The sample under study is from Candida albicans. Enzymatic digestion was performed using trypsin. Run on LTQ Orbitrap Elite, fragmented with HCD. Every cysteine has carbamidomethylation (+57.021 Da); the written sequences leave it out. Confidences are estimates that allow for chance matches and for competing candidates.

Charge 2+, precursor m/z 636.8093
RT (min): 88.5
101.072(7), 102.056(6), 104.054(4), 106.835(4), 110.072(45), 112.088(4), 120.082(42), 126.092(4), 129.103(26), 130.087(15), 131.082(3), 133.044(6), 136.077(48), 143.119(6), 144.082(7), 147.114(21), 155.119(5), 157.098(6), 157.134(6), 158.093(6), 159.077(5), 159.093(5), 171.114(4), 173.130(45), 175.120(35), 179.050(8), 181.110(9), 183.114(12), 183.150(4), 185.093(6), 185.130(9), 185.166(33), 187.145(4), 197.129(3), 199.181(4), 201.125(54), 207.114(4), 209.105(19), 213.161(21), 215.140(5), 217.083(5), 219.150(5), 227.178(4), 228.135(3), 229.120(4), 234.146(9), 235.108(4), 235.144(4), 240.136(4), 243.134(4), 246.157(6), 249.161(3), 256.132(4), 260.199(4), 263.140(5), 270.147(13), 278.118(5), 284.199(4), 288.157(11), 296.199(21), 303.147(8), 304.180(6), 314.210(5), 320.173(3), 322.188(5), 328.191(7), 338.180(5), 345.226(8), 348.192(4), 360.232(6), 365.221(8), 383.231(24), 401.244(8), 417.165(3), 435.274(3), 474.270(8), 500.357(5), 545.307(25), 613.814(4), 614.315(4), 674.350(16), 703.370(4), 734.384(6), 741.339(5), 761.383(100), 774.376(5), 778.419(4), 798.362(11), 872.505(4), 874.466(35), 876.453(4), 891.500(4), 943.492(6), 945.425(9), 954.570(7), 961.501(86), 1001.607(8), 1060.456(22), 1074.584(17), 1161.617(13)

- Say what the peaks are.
  y1 175.120
y6 741.339
y7 798.362
y8 945.425
y9 1060.456
b2 213.161
b3 328.191
y1-17 158.093
a2 185.166
imm(R-17) 112.088
imm(F) 120.082
imm(C(cam)) 133.044

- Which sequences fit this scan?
  VIDFGSACFTR (confident)

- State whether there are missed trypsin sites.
  No missed cleavages.